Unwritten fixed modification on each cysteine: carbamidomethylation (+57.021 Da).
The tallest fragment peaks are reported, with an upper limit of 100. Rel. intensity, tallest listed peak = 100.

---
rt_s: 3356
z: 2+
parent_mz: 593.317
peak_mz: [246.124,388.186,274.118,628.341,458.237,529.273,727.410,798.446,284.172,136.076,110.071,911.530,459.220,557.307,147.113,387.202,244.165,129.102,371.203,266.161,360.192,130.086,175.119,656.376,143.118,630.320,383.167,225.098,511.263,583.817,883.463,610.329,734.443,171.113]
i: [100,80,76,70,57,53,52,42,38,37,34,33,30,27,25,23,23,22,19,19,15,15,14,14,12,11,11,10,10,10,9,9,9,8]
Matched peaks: b3 at 388.186, y6 at 628.341, y4 at 458.237, y5 at 529.273, y7 at 727.410, y8 at 798.446, y2 at 284.172, Y immonium at 136.076, H immonium at 110.071, y9 at 911.530, b4 at 459.220, y1 at 147.113, y1-H2O at 129.102, y3 at 371.203, y2-H2O at 266.161, a3 at 360.192, y1-NH3 at 130.086, internal AV-CO at 143.118, internal ASSH at 383.167, internal SH at 225.098, y5-H2O at 511.263, y6-H2O at 610.329, internal AV at 171.113
Candidate: [Gln->pyro-Glu]-QYLAVVASSHK (99%)
Chemical formula: C54H84N14O16
Share of listed intensity explained: 69%
Protein match: Myosin-11 (MYH11, P35749)
Protein's organism: Homo sapiens
Observed mass: 1184.619 Da

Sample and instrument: Organism: Homo sapiens. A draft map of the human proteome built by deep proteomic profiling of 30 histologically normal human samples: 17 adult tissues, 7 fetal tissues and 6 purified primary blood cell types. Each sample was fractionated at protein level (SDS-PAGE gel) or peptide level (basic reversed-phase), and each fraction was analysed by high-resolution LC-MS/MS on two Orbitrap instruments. Fragmented using HCD.